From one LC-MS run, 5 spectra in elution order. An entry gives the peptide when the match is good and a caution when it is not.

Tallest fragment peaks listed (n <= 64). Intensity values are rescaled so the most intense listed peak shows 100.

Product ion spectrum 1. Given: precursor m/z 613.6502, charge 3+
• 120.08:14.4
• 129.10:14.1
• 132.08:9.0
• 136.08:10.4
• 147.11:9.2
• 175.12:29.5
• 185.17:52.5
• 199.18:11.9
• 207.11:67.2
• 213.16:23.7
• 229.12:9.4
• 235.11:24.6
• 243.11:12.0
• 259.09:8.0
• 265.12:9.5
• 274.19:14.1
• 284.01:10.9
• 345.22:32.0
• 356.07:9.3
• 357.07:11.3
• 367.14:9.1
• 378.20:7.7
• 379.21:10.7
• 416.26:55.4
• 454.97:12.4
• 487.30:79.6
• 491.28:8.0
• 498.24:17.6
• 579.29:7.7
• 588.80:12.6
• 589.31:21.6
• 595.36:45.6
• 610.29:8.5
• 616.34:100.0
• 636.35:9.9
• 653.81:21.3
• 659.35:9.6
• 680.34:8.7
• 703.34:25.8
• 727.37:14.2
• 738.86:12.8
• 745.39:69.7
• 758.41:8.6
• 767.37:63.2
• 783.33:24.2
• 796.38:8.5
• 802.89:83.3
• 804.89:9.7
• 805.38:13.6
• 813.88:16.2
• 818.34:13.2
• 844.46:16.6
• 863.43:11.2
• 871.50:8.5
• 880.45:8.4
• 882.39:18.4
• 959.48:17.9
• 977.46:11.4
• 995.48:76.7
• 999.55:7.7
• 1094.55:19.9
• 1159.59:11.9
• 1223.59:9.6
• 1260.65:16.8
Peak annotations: 175.12: y1; 274.19: y2; 345.22: y3; 416.26: y4; 487.30: y5; 616.34: y6; 745.39: y7; 844.46: y8; 959.48: y9; 1159.59: y11; 1260.65: y12; 813.88: y15(2+); 863.43: y16(2+); 213.16: b2; 579.29: b5; 680.34: b6; 767.37: b7; 880.45: b8; 995.48: b9; 498.24: b9(2+); 1094.55: b10; 1223.59: b11; 727.37: y7-H2O; 804.89: y15-H2O(2+); 805.38: y15-NH3(2+); 977.46: b9-H2O; 703.34: b13-H2O(2+); 738.86: b14-H2O(2+); 185.17: a2; 229.12: int(LD); 259.09: int(EE); 367.14: int(N(deam)NH)
Putative IDs: {"IVN(deam)NHTSLDVEEAAAVR": 0.55, "IVNN(deam)HTSLDVEEAAAVR": 0.40}
Localization is not certain.

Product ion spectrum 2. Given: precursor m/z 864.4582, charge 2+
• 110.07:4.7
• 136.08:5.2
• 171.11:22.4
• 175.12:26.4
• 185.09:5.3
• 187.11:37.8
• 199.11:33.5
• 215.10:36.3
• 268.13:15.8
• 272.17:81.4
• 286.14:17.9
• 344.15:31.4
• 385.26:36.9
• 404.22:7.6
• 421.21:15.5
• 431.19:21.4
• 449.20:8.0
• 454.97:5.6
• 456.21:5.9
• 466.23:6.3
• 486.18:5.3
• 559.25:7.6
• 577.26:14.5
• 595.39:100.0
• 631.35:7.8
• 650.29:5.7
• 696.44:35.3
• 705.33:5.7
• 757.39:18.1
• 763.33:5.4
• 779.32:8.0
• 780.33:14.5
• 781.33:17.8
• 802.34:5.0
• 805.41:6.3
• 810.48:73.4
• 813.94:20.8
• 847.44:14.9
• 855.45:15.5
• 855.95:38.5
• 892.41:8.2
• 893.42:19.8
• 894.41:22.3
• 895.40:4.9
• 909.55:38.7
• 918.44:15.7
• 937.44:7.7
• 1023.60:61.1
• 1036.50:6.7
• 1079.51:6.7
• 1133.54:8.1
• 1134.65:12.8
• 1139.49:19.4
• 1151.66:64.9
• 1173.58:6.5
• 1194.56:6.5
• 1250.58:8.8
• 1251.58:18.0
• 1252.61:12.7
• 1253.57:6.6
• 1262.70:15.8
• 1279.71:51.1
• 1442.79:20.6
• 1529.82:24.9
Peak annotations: 175.12: y1; 272.17: y2; 385.26: y3; 595.39: y5; 696.44: y6; 810.48: y7; 909.55: y8; 1023.60: y9; 1151.66: y10; 1279.71: y11; 1442.79: y12; 1529.82: y13; 813.94: y14(2+); 199.11: b2; 286.14: b3; 449.20: b4; 577.26: b5; 705.33: b6; 918.44: b8; 1133.54: b10; 1134.65: y10-NH3; 1262.70: y11-NH3; 631.35: y11-H2O(2+); 805.41: y14-NH3(2+); 268.13: b3-H2O; 431.19: b4-H2O; 559.25: b5-H2O; 802.34: b7-NH3; 171.11: a2; 421.21: a4; 855.45: precursor-H2O(2+); 855.95: precursor-NH3(2+); 185.09: int(PS); 136.08: imm. Y
Putative IDs: {"TPSYQQNVNTPILPR": 0.99}

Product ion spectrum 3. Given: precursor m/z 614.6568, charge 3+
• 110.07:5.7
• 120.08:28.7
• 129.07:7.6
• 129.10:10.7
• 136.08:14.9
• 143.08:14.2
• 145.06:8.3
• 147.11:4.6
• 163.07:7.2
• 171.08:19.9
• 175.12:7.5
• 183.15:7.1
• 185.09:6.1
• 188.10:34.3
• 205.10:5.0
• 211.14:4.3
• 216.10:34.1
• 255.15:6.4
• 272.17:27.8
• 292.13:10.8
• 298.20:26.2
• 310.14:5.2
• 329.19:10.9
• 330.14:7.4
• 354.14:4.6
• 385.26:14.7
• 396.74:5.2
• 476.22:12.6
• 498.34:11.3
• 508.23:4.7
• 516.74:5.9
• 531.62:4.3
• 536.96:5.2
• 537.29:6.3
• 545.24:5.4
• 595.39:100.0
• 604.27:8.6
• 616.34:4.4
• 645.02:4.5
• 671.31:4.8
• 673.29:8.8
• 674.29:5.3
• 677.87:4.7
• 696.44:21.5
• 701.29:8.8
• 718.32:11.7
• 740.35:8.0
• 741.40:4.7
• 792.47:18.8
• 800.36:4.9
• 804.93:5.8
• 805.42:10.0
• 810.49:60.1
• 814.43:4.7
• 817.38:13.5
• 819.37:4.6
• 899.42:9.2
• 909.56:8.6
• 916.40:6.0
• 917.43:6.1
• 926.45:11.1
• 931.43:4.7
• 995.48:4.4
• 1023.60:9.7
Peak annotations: 175.12: y1; 272.17: y2; 385.26: y3; 498.34: y4; 595.39: y5; 298.20: y5(2+); 696.44: y6; 810.49: y7; 909.56: y8; 1023.60: y9; 216.10: b2; 819.37: b7; 255.15: y2-NH3; 792.47: y7-H2O; 396.74: y7-H2O(2+); 804.93: y14-H2O(2+); 805.42: y14-NH3(2+); 545.24: b5-H2O; 673.29: b6-H2O; 188.10: a2; 183.15: int(PI-CO); 185.09: int(PS); 211.14: int(PI); 292.13: int(YQ); 476.22: int(PSYQ); 604.27: int(PSYQQ); 718.32: int(PSYQQN); 136.08: imm. Y
Putative IDs: {"NTPSYQQNVNTPILPR": 0.99}

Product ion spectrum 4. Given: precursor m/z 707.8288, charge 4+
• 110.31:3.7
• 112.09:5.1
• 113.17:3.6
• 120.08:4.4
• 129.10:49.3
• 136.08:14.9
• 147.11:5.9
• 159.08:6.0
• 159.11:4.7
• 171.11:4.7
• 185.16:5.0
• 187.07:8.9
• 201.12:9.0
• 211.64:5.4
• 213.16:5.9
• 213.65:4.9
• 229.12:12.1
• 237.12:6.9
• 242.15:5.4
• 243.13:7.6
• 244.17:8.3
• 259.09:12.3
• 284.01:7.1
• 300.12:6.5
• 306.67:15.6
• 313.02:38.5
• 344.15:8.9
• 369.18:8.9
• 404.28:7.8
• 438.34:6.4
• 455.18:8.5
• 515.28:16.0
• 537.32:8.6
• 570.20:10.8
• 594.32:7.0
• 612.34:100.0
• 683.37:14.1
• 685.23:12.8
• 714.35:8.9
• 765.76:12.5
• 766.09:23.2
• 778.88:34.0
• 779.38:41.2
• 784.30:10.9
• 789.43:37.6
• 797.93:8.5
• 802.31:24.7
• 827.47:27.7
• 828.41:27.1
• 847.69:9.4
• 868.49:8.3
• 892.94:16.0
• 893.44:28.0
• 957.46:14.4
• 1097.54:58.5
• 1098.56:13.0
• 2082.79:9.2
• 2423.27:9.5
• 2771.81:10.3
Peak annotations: 147.11: y1; 244.17: y2; 515.28: y5; 612.34: y6; 306.67: y6(2+); 683.37: y7; 1097.54: y11; 714.35: y14(2+); 778.88: y15(2+); 828.41: y16(2+); 892.94: y17(2+); 957.46: y18(2+); 802.31: b7; 129.10: y1-H2O; 594.32: y6-H2O; 455.18: b4-H2O; 570.20: b5-H2O; 685.23: b6-H2O; 784.30: b7-H2O; 185.16: int(VI-CO); 201.12: int(DL-CO); 213.16: int(VI); 229.12: int(DL); 243.13: int(IE); 259.09: int(EE); 344.15: int(DDL); 369.18: int(PPSS); 779.38: y15(2+) isotope; 893.44: y17(2+) isotope
Putative IDs: {"EDDLDDVIEEVEDSKPDTTAPPSSPK": 0.90}

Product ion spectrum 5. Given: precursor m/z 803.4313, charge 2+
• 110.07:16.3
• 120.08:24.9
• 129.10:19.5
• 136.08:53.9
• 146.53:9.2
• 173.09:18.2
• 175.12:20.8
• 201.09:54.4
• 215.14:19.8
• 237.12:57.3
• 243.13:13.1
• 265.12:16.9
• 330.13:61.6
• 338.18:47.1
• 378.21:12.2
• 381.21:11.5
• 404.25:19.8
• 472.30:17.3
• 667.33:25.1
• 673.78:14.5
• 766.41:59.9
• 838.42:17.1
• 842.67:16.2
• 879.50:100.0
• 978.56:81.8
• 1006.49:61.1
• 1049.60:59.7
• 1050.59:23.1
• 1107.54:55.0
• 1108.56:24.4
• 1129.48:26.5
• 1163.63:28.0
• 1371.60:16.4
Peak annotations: 175.12: y1; 338.18: y2; 667.33: y5; 766.41: y6; 879.50: y7; 978.56: y8; 1049.60: y9; 1163.63: y10; 201.09: b2; 330.13: b3; 173.09: a2; 215.14: int(EL-CO); 243.13: int(EL); 136.08: imm. Y
Putative IDs: {"AEELNAVIVSIEYR": 0.99}

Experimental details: In terms of species, the sample is from Homo sapiens. Ion dissociation was performed by HCD.